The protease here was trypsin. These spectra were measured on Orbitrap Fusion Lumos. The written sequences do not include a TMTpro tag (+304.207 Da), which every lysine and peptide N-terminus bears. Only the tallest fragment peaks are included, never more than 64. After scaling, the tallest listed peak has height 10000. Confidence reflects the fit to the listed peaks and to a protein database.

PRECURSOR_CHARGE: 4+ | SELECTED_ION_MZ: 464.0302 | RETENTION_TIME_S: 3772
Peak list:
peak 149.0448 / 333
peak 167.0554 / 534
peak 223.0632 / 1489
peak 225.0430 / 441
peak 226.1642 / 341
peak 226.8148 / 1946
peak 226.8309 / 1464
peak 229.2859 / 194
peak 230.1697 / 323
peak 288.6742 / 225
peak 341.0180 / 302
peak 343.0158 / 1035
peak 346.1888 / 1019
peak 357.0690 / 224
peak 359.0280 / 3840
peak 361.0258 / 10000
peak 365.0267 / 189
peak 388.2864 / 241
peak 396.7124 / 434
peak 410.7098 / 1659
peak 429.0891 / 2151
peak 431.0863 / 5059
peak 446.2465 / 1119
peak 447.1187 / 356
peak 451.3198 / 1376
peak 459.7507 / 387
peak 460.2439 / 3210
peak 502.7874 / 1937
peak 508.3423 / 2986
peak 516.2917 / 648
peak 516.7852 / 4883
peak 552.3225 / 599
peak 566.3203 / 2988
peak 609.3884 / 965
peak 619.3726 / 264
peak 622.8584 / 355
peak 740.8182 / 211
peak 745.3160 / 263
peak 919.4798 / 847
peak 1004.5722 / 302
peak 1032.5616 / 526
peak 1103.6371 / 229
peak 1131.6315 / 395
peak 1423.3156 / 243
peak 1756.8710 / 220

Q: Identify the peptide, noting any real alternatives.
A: RDDEVIVLTGK
Reliability: confident
Alternative assignments: none found

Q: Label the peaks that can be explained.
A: 226.1642 = y1²⁺; 288.6742 = b2²⁺; 346.1888 = b3²⁺; 410.7098 = b4²⁺; 451.3198 = y1; 460.2439 = b5²⁺; 508.3423 = y2; 516.7852 = b6²⁺; 566.3203 = b7²⁺; 609.3884 = y3; 622.8584 = b8²⁺; 919.4798 = b5; 1004.5722 = a6; 1032.5616 = b6; 1103.6371 = a7; 1131.6315 = b7

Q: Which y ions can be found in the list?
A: y1, y2 and y3.

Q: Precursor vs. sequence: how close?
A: By calculation the m/z is 464.0302, which means an error of +0.1 ppm.

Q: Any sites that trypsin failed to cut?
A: Cleavage was missed after R1, for a total of 1.

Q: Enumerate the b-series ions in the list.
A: b2, b3, b4, b5, b6, b7 and b8.